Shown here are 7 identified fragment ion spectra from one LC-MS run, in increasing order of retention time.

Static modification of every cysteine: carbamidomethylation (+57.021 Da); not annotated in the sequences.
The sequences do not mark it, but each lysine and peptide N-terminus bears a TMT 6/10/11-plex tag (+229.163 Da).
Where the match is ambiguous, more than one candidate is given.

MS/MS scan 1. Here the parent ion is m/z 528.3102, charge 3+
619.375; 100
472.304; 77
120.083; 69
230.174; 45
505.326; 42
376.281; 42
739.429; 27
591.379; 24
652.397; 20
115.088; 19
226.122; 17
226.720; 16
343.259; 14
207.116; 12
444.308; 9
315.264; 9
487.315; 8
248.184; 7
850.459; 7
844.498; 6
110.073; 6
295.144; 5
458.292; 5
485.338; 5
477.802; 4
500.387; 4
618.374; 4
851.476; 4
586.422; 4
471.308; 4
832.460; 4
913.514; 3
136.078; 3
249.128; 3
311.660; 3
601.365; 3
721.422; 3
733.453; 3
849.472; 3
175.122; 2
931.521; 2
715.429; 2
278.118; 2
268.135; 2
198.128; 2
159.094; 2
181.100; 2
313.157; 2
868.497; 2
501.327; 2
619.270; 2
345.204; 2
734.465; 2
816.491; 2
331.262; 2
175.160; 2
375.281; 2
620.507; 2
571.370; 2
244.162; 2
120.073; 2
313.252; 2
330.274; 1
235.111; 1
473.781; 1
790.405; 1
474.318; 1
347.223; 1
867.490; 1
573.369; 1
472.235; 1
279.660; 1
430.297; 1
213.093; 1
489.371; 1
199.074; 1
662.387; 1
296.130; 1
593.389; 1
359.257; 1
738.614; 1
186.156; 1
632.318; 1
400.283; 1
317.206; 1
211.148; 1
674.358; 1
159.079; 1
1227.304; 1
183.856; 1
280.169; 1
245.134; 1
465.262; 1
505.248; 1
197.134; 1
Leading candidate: IEFPQSFEK
ID confidence: very strong
Ions assigned: 376.281 is y1 +K | 505.326 is y2 +E | 652.397 is y3 +F | 739.429 is y4 +S | 867.490 is y5 +Q | 343.259 is b1 +I | 472.304 is b2 +E | 619.375 is b3 +F | 931.521 is b6 +PQS | 359.257 is y1-NH3 | 487.315 is y2-H2O | 244.162 is y2-H2O^2+ | 721.422 is y4-H2O | 849.472 is y5-H2O | 850.459 is y5-NH3 | 601.365 is b3-H2O | 913.514 is b6-H2O | 315.264 is a1 | 444.308 is a2 | 591.379 is a3 | 198.128 is internal PQ-CO | 207.116 is internal SF-CO | 226.122 is internal PQ | 235.111 is internal SF | 245.134 is internal FP | 295.144 is internal PQS-H2O | 313.157 is internal PQS | 120.083 is F immonium | 230.174 is whole tag | 851.476 is y5-NH3 isotope

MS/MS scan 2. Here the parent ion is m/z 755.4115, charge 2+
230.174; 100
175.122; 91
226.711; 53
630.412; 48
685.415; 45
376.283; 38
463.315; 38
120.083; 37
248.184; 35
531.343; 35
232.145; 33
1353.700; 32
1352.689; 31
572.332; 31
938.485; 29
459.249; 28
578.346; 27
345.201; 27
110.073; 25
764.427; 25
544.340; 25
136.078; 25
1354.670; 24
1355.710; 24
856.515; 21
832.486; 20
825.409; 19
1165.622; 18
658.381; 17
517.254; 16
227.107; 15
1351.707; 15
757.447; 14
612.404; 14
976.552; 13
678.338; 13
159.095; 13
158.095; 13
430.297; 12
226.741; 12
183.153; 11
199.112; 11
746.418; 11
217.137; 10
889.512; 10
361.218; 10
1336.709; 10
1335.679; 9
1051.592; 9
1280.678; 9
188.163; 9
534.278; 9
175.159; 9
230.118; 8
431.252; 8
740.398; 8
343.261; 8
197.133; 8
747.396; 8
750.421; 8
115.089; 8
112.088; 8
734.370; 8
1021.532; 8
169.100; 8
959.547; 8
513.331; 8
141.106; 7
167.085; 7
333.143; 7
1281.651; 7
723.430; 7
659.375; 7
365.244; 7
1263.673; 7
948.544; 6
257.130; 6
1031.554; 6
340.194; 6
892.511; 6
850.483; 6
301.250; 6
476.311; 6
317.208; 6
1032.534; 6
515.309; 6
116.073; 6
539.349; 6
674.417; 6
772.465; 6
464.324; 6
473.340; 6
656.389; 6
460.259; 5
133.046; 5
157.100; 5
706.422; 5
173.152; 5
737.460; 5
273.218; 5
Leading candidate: DNILFGSPFDR
ID confidence: very strong
Ions assigned: 175.122 is y1 +R | 534.278 is y4 +PFD | 678.338 is y6 +GS | 825.409 is y7 +F | 938.485 is y8 +L | 1051.592 is y9 +I | 1165.622 is y10 +N | 345.201 is b1 +D | 459.249 is b2 +N | 572.332 is b3 +I | 685.415 is b4 +L | 832.486 is b5 +F | 889.512 is b6 +G | 976.552 is b7 +S | 1335.679 is b10 +PFD | 158.095 is y1-NH3 | 517.254 is y4-NH3 | 959.547 is b7-NH3 | 317.208 is a1 | 431.252 is a2 | 544.340 is a3 | 948.544 is a7 | 746.418 is precursor-H2O^2+ | 112.088 is R-NH3 immonium | 120.083 is F immonium | 230.174 is whole tag | 460.259 is b2 isotope

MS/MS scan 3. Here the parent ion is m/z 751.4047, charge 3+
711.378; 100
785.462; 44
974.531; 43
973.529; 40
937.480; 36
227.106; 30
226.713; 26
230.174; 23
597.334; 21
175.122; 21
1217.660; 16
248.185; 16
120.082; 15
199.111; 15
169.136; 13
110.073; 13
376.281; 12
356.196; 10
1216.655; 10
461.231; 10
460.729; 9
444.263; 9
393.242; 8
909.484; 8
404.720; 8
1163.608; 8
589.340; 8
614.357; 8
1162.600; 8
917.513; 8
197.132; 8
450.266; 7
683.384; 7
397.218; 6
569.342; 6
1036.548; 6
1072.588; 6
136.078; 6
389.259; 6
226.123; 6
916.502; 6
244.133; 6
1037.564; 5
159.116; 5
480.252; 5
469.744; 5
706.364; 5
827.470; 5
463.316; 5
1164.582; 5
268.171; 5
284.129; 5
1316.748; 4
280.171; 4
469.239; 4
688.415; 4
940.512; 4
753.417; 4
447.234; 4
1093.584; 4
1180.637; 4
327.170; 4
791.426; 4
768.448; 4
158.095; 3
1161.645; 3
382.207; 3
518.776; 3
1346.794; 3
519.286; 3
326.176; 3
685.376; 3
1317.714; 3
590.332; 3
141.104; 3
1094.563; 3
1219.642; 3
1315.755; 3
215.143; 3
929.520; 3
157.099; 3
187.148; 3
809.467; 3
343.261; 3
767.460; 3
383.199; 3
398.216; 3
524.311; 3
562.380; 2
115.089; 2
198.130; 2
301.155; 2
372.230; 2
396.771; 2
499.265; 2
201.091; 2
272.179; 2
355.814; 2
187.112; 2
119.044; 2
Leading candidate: YGFNPEVGSVGMPVAETIR
ID confidence: very strong
Ions assigned: 175.122 is y1 +R | 389.259 is y3 +TI | 589.340 is y5 +AE | 688.415 is y6 +V | 785.462 is y7 +P | 916.502 is y8 +M | 973.529 is y9 +G | 1072.588 is y10 +V | 1216.655 is y12 +GS | 1315.755 is y13 +V | 393.242 is b1 +Y | 450.266 is b2 +G | 597.334 is b3 +F | 711.378 is b4 +N | 937.480 is b6 +PE | 1036.548 is b7 +V | 1093.584 is b8 +G | 158.095 is y1-NH3 | 372.230 is y3-NH3 | 767.460 is y7-H2O | 768.448 is y7-NH3 | 1162.600 is b9-H2O | 569.342 is a3 | 683.384 is a4 | 909.484 is a6 | 157.099 is internal VG | 159.116 is internal SV-CO | 169.136 is internal PV-CO | 187.112 is internal SV | 187.148 is internal TI-CO | 197.132 is internal PV | 199.111 is internal PE-CO | 201.091 is internal AE | 215.143 is internal TI | 226.123 is internal VGS-H2O | 227.106 is internal PE | 244.133 is internal VGS | 268.171 is internal PVA | 301.155 is internal GSVG | 326.176 is internal PEV | 383.199 is internal PEVG | 397.218 is internal PVAE | 120.082 is F immonium | 136.078 is Y immonium | 230.174 is whole tag | 398.216 is internal PVAE isotope | 974.531 is y9 isotope | 1037.564 is b7 isotope | 1163.608 is b9-H2O isotope | 1316.748 is y13 isotope

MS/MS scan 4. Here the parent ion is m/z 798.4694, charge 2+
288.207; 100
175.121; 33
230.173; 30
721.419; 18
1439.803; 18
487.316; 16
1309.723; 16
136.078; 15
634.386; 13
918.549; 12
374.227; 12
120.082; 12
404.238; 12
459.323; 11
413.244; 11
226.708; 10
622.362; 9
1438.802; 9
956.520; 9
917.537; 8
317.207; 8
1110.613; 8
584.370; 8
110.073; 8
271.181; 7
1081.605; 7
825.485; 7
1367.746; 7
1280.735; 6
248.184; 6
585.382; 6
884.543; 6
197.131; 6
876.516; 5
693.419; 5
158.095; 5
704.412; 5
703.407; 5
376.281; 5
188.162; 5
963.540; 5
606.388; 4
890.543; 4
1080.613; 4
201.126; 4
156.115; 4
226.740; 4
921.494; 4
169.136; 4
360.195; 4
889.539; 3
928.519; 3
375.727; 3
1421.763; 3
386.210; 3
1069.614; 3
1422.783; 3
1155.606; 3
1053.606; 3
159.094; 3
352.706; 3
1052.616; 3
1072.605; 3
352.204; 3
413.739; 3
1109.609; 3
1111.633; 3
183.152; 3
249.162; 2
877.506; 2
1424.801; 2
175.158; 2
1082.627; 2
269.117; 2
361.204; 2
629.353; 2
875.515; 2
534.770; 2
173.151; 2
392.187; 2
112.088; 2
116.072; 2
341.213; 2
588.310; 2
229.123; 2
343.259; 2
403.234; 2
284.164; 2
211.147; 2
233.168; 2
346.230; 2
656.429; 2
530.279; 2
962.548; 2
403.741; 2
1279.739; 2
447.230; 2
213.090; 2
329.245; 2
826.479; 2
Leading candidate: SGIFSPVYIDLR
ID confidence: very strong
Ions assigned: 175.121 is y1 +R | 288.207 is y2 +L | 403.234 is y3 +D | 875.515 is y7 | 962.548 is y8 +S | 1109.609 is y9 +F | 1279.739 is y11 +GI | 317.207 is b1 +S | 374.227 is b2 +G | 487.316 is b3 +I | 634.386 is b4 +F | 721.419 is b5 +S | 917.537 is b7 +PV | 1080.613 is b8 +Y | 158.095 is y1-NH3 | 271.181 is y2-NH3 | 386.210 is y3-NH3 | 703.407 is b5-H2O | 346.230 is a2 | 459.323 is a3 | 606.388 is a4 | 693.419 is a5 | 889.539 is a7 | 1052.616 is a8 | 169.136 is internal PV-CO | 197.131 is internal PV | 201.126 is internal ID-CO | 229.123 is internal ID | 284.164 is internal SPV | 360.195 is internal PVY | 392.187 is internal YID | 447.230 is internal SPVY | 588.310 is internal PVYID | 112.088 is R-NH3 immonium | 120.082 is F immonium | 136.078 is Y immonium | 230.173 is whole tag | 1053.606 is a8 isotope

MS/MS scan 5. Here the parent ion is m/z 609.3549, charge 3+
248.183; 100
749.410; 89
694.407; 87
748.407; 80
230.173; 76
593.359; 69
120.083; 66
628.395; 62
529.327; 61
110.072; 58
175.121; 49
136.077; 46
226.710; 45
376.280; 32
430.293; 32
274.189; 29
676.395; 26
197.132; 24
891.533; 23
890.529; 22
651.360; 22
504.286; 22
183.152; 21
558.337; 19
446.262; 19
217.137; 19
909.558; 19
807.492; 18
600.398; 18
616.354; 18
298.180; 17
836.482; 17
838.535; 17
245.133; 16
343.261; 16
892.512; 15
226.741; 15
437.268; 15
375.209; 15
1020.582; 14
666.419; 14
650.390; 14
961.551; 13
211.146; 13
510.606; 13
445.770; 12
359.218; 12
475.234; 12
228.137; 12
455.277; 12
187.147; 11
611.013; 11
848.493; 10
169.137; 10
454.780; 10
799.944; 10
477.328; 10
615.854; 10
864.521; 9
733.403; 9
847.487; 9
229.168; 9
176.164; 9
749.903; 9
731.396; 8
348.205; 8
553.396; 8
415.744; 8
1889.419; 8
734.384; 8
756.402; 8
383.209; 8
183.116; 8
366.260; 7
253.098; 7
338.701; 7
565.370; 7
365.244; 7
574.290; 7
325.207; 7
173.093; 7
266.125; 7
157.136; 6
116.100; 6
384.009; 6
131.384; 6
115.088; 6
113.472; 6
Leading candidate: SLYTITAVPFTEVR
ID confidence: very strong
Ions assigned: 175.121 is y1 +R | 274.189 is y2 +V | 504.286 is y4 +TE | 651.360 is y5 +F | 748.407 is y6 +P | 847.487 is y7 +V | 430.293 is b2 +SL | 593.359 is b3 +Y | 694.407 is b4 +T | 807.492 is b5 +I | 731.396 is y6-NH3 | 676.395 is b4-H2O | 890.529 is b6-H2O | 961.551 is b7-H2O | 565.370 is a3 | 666.419 is a4 | 574.290 is internal PFTEV | 120.083 is F immonium | 136.077 is Y immonium | 230.173 is whole tag | 891.533 is b6-H2O isotope

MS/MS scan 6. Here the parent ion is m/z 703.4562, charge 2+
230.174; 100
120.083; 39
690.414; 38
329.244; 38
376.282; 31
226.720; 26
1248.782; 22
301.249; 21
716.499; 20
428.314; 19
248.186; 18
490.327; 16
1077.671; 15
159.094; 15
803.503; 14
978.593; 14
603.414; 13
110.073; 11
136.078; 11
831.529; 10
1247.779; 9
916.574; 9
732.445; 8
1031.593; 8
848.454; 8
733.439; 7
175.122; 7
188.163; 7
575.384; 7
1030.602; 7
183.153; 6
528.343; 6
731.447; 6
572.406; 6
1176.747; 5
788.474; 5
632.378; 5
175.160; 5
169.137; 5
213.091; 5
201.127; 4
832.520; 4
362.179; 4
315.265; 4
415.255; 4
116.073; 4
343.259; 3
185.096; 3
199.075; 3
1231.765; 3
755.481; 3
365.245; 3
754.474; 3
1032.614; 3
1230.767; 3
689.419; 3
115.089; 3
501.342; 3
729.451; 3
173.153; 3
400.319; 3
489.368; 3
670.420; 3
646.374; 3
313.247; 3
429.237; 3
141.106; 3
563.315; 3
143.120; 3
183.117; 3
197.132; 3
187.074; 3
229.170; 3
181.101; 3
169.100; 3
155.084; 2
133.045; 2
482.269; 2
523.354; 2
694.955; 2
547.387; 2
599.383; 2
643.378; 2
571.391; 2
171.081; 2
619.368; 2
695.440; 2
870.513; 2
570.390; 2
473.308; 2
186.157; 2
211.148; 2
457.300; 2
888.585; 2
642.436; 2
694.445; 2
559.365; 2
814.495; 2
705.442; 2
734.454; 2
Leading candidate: VVFDLLNK
ID confidence: very strong
Ions assigned: 376.282 is y1 +K | 490.327 is y2 +N | 603.414 is y3 +L | 716.499 is y4 +L | 831.529 is y5 +D | 978.593 is y6 +F | 1077.671 is y7 +V | 329.244 is b1 +V | 428.314 is b2 +V | 575.384 is b3 +F | 690.414 is b4 +D | 803.503 is b5 +L | 814.495 is y5-NH3 | 301.249 is a1 | 400.319 is a2 | 547.387 is a3 | 694.445 is precursor-H2O^2+ | 362.179 is internal VFD | 120.083 is F immonium | 230.174 is whole tag | 694.955 is precursor-H2O^2+ isotope | 832.520 is y5 isotope

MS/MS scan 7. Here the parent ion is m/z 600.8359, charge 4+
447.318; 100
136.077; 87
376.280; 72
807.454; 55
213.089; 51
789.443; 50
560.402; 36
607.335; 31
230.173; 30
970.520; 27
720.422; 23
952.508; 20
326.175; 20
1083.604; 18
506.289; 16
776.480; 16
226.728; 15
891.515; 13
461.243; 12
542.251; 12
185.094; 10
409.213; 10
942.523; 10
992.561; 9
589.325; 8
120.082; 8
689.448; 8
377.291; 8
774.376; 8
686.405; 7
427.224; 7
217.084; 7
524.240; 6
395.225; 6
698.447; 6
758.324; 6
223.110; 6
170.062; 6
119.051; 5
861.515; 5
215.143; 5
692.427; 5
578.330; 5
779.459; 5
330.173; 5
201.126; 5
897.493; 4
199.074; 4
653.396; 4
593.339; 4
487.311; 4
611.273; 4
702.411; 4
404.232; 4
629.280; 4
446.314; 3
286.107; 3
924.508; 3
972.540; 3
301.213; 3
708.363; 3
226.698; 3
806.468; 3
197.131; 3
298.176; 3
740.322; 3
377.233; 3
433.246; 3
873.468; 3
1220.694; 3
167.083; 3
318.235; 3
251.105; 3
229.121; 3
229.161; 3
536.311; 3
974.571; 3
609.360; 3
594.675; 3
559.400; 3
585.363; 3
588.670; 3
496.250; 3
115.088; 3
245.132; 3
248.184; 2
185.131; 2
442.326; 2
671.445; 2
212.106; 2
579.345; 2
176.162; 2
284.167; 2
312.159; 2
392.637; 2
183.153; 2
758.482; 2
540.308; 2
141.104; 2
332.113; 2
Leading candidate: FETLSYLPDLTDSELAK
ID confidence: very strong
Ions assigned: 376.280 is y1 +K | 447.318 is y2 +A | 560.402 is y3 +L | 689.448 is y4 +E | 776.480 is y5 +S | 891.515 is y6 +D | 992.561 is y7 +T | 897.493 is y14^2+ | 506.289 is b2 +FE | 607.335 is b3 +T | 720.422 is b4 +L | 807.454 is b5 +S | 970.520 is b6 +Y | 1083.604 is b7 +L | 671.445 is y4-H2O | 589.325 is b3-H2O | 702.411 is b4-H2O | 789.443 is b5-H2O | 952.508 is b6-H2O | 579.345 is a3 | 692.427 is a4 | 779.459 is a5 | 942.523 is a6 | 185.094 is internal PD-CO | 185.131 is internal LA | 197.131 is internal TL-H2O | 199.074 is internal TD-H2O | 201.126 is internal LS | 213.089 is internal PD | 215.143 is internal TL | 217.084 is internal TD | 223.110 is internal SY-CO | 229.121 is internal DL | 251.105 is internal SY | 312.159 is internal DLT-H2O | 326.175 is internal LPD | 330.173 is internal DLT | 332.113 is internal DSE | 427.224 is internal PDLT | 461.243 is internal SYLP | 542.251 is internal PDLTD | 629.280 is internal PDLTDS | 120.082 is F immonium | 136.077 is Y immonium | 230.173 is whole tag

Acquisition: The sample was taken from Arabidopsis thaliana. The sample: material: whole seedlings. Digestion: trypsin. The instrument was Q Exactive, and the fragmentation method was HCD.